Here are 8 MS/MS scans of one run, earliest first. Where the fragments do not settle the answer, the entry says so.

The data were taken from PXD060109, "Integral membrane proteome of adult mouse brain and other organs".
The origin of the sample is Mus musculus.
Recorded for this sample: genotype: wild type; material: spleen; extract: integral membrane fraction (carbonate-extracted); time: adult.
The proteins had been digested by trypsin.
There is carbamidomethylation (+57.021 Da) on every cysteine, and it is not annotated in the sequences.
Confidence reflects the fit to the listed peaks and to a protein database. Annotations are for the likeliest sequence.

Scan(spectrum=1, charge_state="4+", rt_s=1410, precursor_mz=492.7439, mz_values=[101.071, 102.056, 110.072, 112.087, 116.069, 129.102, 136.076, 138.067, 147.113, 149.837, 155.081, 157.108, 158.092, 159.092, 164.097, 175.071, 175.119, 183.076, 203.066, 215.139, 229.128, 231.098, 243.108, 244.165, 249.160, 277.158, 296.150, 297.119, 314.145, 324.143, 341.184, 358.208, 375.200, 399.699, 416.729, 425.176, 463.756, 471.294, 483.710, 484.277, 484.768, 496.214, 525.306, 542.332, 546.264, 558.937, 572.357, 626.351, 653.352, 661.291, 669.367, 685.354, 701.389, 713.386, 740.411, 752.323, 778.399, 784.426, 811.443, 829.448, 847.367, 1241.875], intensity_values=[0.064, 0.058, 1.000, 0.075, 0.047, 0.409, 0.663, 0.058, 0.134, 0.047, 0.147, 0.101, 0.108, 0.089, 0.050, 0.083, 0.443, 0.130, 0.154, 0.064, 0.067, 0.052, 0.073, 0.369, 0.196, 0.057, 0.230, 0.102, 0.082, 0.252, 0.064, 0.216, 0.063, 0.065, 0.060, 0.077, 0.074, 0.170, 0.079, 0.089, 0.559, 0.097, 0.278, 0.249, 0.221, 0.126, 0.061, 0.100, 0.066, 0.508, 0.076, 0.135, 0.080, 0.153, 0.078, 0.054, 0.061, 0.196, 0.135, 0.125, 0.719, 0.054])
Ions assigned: nothing assigned
Peptide: unassigned
Precursor neutral mass: 1966.946 Da

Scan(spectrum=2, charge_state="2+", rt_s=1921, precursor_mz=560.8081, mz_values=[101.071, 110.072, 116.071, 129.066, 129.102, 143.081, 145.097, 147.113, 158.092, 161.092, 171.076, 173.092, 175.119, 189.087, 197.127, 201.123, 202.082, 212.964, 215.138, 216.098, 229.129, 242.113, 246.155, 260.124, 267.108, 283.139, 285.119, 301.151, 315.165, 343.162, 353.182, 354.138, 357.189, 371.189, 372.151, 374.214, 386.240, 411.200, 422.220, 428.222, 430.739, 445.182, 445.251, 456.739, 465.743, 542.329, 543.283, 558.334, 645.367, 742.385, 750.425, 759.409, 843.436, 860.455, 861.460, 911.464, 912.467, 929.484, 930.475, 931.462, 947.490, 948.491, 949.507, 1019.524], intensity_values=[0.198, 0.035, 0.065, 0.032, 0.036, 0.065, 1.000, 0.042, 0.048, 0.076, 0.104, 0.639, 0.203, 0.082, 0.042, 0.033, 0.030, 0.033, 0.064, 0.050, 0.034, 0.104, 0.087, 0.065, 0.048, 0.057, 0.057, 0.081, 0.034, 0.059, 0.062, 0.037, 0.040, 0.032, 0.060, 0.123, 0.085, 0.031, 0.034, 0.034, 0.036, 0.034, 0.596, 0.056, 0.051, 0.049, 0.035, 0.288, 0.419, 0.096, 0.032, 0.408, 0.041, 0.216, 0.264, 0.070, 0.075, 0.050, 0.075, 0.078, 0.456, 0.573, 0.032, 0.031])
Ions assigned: nothing assigned
Peptide: unidentified
Precursor neutral mass: 1119.602 Da
Several fragments fit a peptide of similar m/z: TASTNSIAQAR [z=2] - 173.092 -> b2; 175.119 -> y1; 246.155 -> y2; 260.124 -> b3; 374.214 -> y3; 445.251 -> y4; 558.334 -> y5; 645.367 -> y6; 759.409 -> y7; 860.455 -> y8; 947.490 -> y9

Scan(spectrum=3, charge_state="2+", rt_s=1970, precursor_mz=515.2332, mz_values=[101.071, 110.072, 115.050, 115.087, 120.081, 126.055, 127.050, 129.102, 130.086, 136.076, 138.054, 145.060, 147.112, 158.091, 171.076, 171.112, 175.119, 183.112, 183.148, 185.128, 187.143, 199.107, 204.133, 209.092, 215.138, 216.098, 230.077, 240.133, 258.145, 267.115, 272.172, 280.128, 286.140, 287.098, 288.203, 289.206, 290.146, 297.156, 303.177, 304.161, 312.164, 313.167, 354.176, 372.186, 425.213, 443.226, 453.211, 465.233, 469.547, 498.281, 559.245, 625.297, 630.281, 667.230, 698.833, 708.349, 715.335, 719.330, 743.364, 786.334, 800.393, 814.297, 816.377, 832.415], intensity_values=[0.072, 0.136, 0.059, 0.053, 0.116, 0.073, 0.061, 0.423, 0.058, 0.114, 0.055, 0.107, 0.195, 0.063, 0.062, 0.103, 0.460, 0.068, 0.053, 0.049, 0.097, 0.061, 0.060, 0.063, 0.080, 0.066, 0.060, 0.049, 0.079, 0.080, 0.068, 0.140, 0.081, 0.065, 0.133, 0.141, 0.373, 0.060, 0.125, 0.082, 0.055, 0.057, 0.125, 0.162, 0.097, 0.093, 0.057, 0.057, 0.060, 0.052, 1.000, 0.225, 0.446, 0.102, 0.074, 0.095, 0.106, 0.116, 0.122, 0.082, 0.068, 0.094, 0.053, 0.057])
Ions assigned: nothing assigned
Peptide: no reliable match
Precursor neutral mass: 1028.452 Da

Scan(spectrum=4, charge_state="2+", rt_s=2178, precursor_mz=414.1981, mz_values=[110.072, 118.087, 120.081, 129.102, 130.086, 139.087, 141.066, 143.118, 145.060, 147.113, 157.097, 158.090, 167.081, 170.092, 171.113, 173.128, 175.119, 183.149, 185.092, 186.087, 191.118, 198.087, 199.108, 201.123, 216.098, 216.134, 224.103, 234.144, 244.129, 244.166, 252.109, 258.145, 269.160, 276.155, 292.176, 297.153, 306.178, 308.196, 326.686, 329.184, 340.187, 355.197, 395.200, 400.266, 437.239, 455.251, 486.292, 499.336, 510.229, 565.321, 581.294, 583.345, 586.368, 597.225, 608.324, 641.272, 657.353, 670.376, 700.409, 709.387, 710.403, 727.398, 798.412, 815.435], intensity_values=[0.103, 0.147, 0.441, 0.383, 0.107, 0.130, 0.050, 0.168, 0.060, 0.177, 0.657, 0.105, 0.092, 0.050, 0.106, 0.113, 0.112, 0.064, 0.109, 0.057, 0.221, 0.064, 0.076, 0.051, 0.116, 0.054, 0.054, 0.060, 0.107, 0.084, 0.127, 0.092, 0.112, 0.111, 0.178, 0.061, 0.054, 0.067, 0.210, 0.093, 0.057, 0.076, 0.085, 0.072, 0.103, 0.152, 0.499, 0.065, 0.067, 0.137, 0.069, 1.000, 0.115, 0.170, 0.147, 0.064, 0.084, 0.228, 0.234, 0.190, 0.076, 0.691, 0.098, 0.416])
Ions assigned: 118.087 -> y1; 252.109 -> b2; 597.225 -> b5; 110.072 -> immonium H
Peptide: NHSEEIV (very weak, 25%)
Precursor neutral mass: 826.382 Da
Likely co-fragmented peptide: IGGTVDNSVRPK [z=3] - 147.113 -> y1; 171.113 -> b2; 244.166 -> y2; 329.184 -> b4; 400.266 -> y3; 499.336 -> y4; 586.368 -> y5; 700.409 -> y6; 815.435 -> y7

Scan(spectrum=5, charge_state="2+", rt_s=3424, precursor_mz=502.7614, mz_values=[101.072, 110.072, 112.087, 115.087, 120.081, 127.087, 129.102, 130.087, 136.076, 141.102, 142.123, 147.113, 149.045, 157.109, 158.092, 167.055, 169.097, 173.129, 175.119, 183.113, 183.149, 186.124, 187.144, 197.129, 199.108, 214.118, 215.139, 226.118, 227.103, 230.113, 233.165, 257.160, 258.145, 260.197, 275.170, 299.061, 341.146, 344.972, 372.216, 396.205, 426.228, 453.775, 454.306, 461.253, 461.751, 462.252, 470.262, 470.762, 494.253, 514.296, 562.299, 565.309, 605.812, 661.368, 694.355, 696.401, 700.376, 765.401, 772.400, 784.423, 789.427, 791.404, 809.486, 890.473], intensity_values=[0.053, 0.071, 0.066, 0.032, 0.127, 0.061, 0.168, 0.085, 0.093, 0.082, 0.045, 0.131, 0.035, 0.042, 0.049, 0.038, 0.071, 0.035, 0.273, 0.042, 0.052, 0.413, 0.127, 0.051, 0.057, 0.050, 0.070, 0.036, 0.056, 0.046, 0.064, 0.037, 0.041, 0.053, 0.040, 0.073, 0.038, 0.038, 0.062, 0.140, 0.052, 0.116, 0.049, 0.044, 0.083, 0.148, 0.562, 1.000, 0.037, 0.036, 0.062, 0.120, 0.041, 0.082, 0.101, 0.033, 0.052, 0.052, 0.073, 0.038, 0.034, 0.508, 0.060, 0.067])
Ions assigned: 175.119 -> y1; 565.309 -> y4; 694.355 -> y5; 791.404 -> y6; 396.205 -> y6^2; 890.473 -> y7; 214.118 -> b2; 157.109 -> y1-H2O; 158.092 -> y1-NH3; 186.124 -> a2; 494.253 -> precursor-NH3^2; 341.146 -> internal PEN; 112.087 -> immonium R-NH3; 136.076 -> immonium Y
Peptide: NVPENLYR (strong, 85%)
Calculated monoisotopic mass: 1003.5087 Da | Cleavages seen: 5 of 7 | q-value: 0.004 | Precursor neutral mass: 1003.508 Da

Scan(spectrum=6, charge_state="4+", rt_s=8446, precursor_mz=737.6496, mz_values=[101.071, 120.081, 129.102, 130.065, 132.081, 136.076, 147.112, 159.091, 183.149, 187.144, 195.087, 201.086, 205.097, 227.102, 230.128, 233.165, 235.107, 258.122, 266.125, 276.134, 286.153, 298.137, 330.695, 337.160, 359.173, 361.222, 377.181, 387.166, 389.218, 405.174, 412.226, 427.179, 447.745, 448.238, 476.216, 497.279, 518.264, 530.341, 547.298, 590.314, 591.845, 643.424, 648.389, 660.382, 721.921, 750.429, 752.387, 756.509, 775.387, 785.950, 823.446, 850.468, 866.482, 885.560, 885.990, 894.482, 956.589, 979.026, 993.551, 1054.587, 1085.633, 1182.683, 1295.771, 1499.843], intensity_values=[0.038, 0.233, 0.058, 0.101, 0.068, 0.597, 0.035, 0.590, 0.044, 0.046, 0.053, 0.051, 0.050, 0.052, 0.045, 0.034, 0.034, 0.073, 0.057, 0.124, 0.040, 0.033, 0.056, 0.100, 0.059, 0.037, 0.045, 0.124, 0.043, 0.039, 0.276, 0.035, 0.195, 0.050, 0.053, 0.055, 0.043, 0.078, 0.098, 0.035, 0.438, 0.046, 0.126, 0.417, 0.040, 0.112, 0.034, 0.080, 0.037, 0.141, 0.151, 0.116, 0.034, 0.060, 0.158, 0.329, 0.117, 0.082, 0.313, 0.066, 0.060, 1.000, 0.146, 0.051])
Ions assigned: nothing assigned
Peptide: no peptide assigned
Precursor neutral mass: 2946.569 Da

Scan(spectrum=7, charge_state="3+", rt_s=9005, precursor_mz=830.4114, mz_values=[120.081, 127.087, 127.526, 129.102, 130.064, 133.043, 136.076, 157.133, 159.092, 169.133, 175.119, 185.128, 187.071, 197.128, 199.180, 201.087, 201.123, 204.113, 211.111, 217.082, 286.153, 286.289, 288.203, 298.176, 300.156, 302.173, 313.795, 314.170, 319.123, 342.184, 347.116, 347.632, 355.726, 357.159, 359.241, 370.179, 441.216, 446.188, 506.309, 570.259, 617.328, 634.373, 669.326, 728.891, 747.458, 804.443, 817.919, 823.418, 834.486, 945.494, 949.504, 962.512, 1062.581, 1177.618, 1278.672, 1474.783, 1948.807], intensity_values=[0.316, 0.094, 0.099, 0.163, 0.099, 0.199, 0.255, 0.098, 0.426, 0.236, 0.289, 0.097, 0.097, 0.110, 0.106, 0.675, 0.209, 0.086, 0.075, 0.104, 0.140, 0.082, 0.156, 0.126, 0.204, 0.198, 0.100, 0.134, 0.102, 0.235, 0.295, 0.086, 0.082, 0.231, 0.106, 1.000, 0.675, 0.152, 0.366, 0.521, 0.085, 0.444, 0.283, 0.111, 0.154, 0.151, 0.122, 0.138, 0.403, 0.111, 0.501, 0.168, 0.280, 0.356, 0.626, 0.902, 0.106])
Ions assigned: nothing assigned
Peptide: no confident match
Precursor neutral mass: 2488.212 Da

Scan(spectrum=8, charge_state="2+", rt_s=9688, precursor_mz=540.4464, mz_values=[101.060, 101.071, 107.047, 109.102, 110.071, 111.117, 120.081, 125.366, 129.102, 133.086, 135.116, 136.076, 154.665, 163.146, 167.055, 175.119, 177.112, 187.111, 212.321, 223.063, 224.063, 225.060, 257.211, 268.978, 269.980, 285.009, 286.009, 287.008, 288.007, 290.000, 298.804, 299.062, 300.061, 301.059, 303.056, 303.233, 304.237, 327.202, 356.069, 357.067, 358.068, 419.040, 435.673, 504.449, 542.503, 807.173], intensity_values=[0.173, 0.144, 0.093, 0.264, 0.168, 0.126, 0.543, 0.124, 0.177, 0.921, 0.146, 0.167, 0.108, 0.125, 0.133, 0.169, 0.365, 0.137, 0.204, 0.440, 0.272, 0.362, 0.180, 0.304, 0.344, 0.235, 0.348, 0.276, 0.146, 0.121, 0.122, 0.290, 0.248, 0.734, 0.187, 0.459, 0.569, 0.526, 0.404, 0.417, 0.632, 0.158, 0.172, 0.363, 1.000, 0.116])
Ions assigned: nothing assigned
Peptide: no confident match
Precursor neutral mass: 1078.878 Da